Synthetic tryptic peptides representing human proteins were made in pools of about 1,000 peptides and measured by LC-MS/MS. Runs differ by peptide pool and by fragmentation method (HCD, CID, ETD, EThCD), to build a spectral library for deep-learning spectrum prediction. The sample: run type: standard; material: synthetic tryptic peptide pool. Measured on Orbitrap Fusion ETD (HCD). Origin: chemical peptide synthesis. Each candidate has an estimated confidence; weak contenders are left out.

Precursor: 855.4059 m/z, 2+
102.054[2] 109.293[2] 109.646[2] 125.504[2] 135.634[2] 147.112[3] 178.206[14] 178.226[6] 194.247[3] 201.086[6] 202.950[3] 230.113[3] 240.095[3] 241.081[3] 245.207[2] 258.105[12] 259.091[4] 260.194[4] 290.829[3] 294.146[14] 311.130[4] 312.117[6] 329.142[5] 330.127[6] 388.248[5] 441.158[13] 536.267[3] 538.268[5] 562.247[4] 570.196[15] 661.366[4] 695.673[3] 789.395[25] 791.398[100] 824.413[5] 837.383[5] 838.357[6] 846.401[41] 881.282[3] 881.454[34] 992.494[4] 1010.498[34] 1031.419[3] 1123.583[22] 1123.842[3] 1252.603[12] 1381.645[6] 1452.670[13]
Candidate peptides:
1. QEAEELEGYC(cam)IQLK, 99%
Modified residues: carbamidomethylation on C10
Theoretical neutral mass: 1708.7978 Da
Precursor error: -0.3 ppm
Share of listed intensity explained: 57%
Backbone bonds with an ion: 11 of 13
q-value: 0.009
Measured neutral mass: 1708.797 Da
Order taken from the database: Q1-E2, C10-I11
Peak identities:
* 102.054 = immonium E
* 147.112 = y1
* 201.086 = int(EA)
* 230.113 = a2
* 240.095 = b2-H2O
* 241.081 = b2-NH3
* 258.105 = b2
* 259.091 = int(EE)
* 260.194 = y2
* 311.130 = b3-H2O
* 312.117 = b3-NH3
* 329.142 = b3
* 330.127 = int(EAE)
* 388.248 = y3
* 441.158 = b4-NH3
* 570.196 = b5-NH3
* 661.366 = y5
* 824.413 = y6
* 846.401 = precursor-H2O++
* 881.454 = y7
* 992.494 = y8-H2O
* 1010.498 = y8
* 1031.419 = b9-H2O
* 1123.583 = y9
* 1252.603 = y10
* 1381.645 = y11
* 1452.670 = y12